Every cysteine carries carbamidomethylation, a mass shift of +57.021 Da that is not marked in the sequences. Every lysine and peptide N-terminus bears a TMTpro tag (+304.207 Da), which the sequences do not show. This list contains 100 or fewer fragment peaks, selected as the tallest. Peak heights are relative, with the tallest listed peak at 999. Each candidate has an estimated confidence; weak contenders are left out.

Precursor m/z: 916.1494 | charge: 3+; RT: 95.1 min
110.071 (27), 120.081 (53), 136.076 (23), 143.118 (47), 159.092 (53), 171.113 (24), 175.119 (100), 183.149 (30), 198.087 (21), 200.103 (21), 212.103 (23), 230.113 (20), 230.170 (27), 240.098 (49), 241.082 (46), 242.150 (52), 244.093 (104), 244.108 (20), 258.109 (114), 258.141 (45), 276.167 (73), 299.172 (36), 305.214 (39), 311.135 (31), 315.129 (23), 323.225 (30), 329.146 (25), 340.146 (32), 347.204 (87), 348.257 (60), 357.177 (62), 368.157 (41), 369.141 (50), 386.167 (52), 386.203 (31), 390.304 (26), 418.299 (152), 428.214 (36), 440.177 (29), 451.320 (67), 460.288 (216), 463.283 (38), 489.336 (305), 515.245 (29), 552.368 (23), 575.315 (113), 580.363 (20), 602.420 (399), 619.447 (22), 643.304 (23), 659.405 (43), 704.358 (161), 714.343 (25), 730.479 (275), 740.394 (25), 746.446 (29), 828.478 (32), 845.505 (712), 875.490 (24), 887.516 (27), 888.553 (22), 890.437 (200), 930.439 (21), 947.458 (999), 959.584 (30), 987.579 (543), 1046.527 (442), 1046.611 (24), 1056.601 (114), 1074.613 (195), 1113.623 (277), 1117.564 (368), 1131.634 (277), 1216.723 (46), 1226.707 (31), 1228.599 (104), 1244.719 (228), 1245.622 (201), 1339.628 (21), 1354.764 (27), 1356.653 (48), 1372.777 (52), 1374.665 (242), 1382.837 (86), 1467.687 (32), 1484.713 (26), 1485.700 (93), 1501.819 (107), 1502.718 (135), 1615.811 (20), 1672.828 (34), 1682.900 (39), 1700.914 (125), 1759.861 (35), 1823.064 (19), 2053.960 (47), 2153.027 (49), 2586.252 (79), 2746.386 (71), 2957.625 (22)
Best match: LALQDAASGLQEQAVGWEDLATR, very strong
Modifications: only the fixed ones | Molecular formula: C113[13C]7H193N31[15N]2O40 | Calculated mass: 2745.4258 Da | Precursor mass error: +0.2 ppm | Share of listed intensity explained: 87% | Bonds covered: 21 of 22 | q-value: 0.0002 | Order not shown by the fragments: none
Peak annotations:
ion	m/z
y8	947.458
b5	845.505
b7	987.579
y9	1046.527
b3	602.420
y10	1117.564
b2	489.336
b9-H2O	1113.623
b9	1131.634
b4	730.479
y12	1374.665
b10	1244.719
y4	460.288
y11	1245.622
y7	890.437
b8	1074.613
y6	704.358
b1	418.299
y13	1502.718
b14	1700.914
internal-QE	258.109
b8-H2O	1056.601
y5	575.315
b12	1501.819
y11-NH3	1228.599
internal-QD	244.093
y1	175.119
y13-NH3	1485.700
y3	347.204
y2	276.167
internal-LQD	357.177
imm. W	159.092
b11	1372.777
internal-LQ	242.150
internal-QEQ	386.167
internal-QE-H2O	240.098
y12-H2O	1356.653
internal-GL-CO	143.118
a10	1216.723
internal-QEQ-H2O	368.157
cleaved tag	305.214
b14-H2O	1682.900
internal-GLQ	299.172
internal-ALQD	428.214
y16	1759.861
y15	1672.828
b5-NH3	828.478
b10-H2O	1226.707
internal-EQA-H2O	311.135
internal-SGLQ	386.203
a7	959.584
b11-H2O	1354.764
a1	390.304
y13-H2O	1484.713
internal-EQA	329.146
a8	1046.611
internal-GL	171.113
internal-QDA	315.129
internal-AAS-H2O	212.103
internal-QA	200.103
y8-NH3	930.439
internal-GW	244.108
internal-AAS	230.113
y14	1615.811

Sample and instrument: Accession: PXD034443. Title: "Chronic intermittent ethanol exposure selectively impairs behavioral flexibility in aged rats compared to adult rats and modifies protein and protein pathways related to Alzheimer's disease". Sample: Rattus norvegicus. Sample conditions: material: hippocampus; time: aged (70 weeks old at start); tmt mix: ethanol gavage and water gavage rats; fraction: 22. Enzyme used for proteolysis: trypsin. Instrument = Q Exactive HF.